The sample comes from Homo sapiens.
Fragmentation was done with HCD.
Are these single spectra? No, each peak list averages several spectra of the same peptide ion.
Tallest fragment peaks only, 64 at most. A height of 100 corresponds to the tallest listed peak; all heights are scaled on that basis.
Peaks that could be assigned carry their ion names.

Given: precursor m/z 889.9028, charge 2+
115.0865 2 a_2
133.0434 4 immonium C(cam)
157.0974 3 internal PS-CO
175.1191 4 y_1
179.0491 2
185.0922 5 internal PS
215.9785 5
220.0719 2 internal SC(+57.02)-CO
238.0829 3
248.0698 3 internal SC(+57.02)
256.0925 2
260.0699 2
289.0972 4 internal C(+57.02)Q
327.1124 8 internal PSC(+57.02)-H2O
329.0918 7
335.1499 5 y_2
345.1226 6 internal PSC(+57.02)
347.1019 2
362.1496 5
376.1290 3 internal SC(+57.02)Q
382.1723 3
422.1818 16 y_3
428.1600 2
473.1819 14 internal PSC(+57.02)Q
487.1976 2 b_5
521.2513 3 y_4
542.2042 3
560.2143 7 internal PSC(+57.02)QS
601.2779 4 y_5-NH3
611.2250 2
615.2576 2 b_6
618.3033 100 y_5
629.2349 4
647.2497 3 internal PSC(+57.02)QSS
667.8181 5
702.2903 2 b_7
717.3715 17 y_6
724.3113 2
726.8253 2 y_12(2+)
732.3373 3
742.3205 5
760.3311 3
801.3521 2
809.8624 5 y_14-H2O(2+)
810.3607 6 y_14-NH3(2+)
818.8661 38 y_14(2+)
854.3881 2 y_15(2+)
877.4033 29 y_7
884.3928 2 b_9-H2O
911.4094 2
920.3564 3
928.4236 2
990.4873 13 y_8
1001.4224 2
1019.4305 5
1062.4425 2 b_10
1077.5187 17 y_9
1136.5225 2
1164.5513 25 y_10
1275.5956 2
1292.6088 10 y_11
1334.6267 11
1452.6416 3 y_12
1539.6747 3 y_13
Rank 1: AAPSC(+57.02)QSSLC(+57.02)VPVSC(+57.02)R (99%)
PTMs: carbamidomethylation on C5, carbamidomethylation on C10 and carbamidomethylation on C15
Molecular formula: C70H119N23O25S3
Matched intensity: 81%
Bonds covered: 15 of 15
Order not fixed by the main ion series: none